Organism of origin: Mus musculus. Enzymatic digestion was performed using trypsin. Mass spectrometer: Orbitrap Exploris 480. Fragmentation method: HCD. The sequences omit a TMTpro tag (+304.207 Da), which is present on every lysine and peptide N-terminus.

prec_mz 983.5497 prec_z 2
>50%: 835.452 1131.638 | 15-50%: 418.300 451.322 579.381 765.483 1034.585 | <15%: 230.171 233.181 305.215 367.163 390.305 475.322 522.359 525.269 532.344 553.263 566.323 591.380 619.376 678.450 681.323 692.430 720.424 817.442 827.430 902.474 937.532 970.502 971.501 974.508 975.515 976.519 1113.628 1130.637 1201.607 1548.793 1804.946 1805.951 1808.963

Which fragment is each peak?
y1 +K: 451.322
y2 +A: 522.359
y3 +G: 579.381
y4 +V: 678.450
y5 +S: 765.483
y7 +GD: 937.532
y8 +P: 1034.585
y9 +P: 1131.638
y9^2: 566.323
y14: 1548.793
b1 +I: 418.300
b2 +G: 475.322
b3 +G: 532.344
b4 +S: 619.376
b5 +T: 720.424
b6 +D: 835.452
b10: 1201.607
y9-18: 1113.628
b6-18: 817.442
a1: 390.305
a4: 591.380
a5: 692.430
int(DPPG): 367.163
int(PPGDSV): 553.263
intact tag: 305.215

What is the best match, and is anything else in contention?
IGGSTDPPGDSVGAK [confident]

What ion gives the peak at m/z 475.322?
m/z 475.322, ion b2, the first 2 residues (IG), charge 1+.

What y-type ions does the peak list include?
y1, y2, y3, y4, y5, y7, y8, y9 and y14.

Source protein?
CAP-Gly domain-containing linker protein 3 (Clip3, B9EHT4), residues 485 to 499.

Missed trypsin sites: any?
Zero.